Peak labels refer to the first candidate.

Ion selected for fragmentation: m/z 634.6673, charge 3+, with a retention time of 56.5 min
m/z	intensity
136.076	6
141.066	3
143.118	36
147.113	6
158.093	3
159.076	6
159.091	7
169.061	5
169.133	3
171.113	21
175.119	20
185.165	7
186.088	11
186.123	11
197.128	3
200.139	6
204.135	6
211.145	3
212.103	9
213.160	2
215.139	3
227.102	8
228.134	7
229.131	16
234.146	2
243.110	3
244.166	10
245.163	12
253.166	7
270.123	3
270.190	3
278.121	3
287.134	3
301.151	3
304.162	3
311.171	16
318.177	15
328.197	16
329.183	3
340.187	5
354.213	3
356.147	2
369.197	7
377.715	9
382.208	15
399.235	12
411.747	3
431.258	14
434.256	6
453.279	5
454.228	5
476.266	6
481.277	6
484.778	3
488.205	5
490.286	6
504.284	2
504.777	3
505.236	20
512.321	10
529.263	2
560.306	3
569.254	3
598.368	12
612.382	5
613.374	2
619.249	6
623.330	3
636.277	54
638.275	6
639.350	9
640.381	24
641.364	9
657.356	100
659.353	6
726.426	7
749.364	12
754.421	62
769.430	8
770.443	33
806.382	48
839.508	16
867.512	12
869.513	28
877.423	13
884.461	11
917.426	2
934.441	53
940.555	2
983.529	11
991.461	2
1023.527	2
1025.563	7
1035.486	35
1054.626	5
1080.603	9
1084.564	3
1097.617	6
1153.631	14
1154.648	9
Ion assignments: 754.421 [b6] | 636.277 [y5] | 934.441 [y9] | 806.382 [y7] | 143.118 [int. GI-CO] | 1035.486 [y10] | 640.381 [b5] | 171.113 [int. GI] | 175.119 [y1] | 505.236 [y4] | 311.171 [int. NLT-H2O] | 839.508 [a7] | 382.208 [b3-NH3] | 1153.631 [b11] | 877.423 [y8] | 749.364 [y6] | 399.235 [b3] | 867.512 [b7] | 186.088 [int. GAG] | 512.321 [b4] | 377.715 [b6(2+)] | 228.134 [int. NL] | 726.426 [a6] | 253.166 [b2-NH3] | 1025.563 [b9] | 369.197 [b6-NH3(2+)] | 200.139 [int. NL-CO] | 476.266 [b8-NH3(2+)] | 159.076 [int. TG] | 434.256 [b7(2+)] | 619.249 [y5-NH3] | 612.382 [a5] | 488.205 [y4-NH3] | 270.190 [b2] | 287.134 [y2-NH3] | 484.778 [b8(2+)] | 215.139 [int. LT] | 158.093 [y1-NH3] | 243.110 [int. QN] | 504.777 [b9-NH3(2+)] | 329.183 [int. NLT] | 304.162 [y2] | 141.066 [int. TG-H2O] | 197.128 [int. LT-H2O] | 504.284 [b9-H2O(2+)] | 917.426 [y9-NH3]
Leading candidate: LRELQNLTGAGIMNSER
How sure: confident
Modified residues: none
Molecular formula: C78H136N26O27S
Theoretical neutral mass: 1900.9789 Da
Share of listed intensity explained: 56%
Protein's organism: Dreissena polymorpha
Order not fixed by the main ion series: L1-R2, N14-S15

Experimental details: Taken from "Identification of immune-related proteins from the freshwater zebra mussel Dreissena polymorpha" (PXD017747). The sample analysed here came from Dreissena polymorpha. Protease for the digest: trypsin. The spectra were recorded on Q Exactive HF.